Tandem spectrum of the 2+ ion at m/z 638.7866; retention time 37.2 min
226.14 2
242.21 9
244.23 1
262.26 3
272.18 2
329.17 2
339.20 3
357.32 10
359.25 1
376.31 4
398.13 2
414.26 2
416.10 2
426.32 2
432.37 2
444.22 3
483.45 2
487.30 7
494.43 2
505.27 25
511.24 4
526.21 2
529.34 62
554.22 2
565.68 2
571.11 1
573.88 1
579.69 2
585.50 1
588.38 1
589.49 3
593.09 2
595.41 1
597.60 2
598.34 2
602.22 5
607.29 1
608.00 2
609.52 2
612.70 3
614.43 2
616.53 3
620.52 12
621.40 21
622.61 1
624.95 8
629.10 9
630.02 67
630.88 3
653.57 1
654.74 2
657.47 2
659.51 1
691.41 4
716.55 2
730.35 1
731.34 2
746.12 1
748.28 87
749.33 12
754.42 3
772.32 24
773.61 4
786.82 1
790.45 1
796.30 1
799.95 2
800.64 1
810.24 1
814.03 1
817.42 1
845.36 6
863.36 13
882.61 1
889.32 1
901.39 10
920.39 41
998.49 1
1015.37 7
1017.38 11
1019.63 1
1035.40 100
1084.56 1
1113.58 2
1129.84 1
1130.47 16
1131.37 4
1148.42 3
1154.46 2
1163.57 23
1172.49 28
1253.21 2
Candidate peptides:
  LKDGN[Deamidated]GADENDK (99%)
Elemental formula: C50H81N15O24
Theoretical neutral mass: 1275.5579 Da
Mass error: +0.6 ppm
Share of listed intensity explained: 76%
Bond coverage: 11 of 11
Protein: Uncharacterized protein (TNCV_844411, A0A8X7BLG6)
Location: 605-616
Residues whose order the peaks leave open: none
Matched peaks:
b2: 242.21
y2: 262.26
b3-H2O: 339.20
b3: 357.32
y3: 376.31
b4: 414.26
y8²⁺: 432.37
y4-H2O: 487.30
y4: 505.27
b5-H2O: 511.24
b5: 529.34
y5-H2O: 602.22
precursor-H2O²⁺: 630.02
b7: 657.47
y6: 691.41
y7: 748.28
y7+i: 749.33
b8-H2O: 754.42
b8: 772.32
y8-H2O: 845.36
y8: 863.36
b9: 901.39
y9: 920.39
b10: 1015.37
y10-H2O: 1017.38
y10: 1035.40
b11: 1130.47
b11+i: 1131.37
y11: 1163.57

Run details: The biological source of the sample is Trichonephila clavipes. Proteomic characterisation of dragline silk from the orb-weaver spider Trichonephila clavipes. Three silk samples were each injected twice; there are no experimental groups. Sample details: material: dragline silk. The proteins had been digested by trypsin. The mass spectrometer was LTQ Orbitrap. Expect fragment mass errors of up to 0.5 m/z.